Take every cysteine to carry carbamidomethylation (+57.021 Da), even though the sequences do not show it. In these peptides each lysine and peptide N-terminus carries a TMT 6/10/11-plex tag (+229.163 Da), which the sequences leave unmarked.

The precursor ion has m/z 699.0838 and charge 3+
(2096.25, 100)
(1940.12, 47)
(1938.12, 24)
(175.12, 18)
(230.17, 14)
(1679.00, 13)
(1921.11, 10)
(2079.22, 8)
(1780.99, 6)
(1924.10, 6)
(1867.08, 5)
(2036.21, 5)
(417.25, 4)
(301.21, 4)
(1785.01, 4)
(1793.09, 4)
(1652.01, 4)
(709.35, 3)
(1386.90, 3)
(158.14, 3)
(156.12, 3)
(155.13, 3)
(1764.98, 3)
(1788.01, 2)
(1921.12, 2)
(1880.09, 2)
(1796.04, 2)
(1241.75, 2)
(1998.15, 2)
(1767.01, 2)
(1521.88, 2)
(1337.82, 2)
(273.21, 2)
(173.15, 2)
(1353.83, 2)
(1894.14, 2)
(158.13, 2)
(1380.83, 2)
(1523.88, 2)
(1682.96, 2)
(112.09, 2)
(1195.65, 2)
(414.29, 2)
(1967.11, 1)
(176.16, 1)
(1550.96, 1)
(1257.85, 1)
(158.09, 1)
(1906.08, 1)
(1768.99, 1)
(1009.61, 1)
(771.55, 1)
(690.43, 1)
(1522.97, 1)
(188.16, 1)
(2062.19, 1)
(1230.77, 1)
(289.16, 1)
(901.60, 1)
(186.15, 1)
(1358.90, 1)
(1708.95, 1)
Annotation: y1 175.12; y3 417.25; y5 709.35; y7 1195.65; b1 301.21; b2 414.29; b3 771.55; b5 1257.85; b6 1386.90; b8 1679.00; b10 1921.12; y1-NH3 158.09; a1 273.21; a6 1358.90; immonium R-NH3 112.09; intact tag 230.17
Sequence: AIKEKEYEIER (prob. 99%)
Elemental formula: C86[13C]12H162N19[15N]3O27; Cleavages seen: 8 of 10; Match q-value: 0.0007; Protein match: Desmoplakin (DSP, P15924); Taxon: Homo sapiens; Observed mass: 2094.230 Da; Order not fixed by the main ion series: Y7-E8, I9-E10

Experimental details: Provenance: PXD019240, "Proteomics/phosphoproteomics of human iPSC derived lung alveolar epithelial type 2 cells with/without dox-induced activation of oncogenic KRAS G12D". In terms of species, the sample is from Homo sapiens. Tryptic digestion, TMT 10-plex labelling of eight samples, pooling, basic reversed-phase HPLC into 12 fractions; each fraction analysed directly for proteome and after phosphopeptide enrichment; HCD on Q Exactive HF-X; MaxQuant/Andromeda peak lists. Conditions of this sample: strain: iPSC line with NKX2-1 GFP and SFTPC tdTomato reporters; material: iPSC-derived alveolar epithelial type 2 cells; genotype: doxycycline-inducible KRAS G12D in AAVS1; extract: whole proteome; tmt mix: doxycycline vs vehicle. Digest: trypsin. Instrument used: Q Exactive HF-X. Where isotope peaks gave a fragment's charge, it was converted to its singly charged m/z.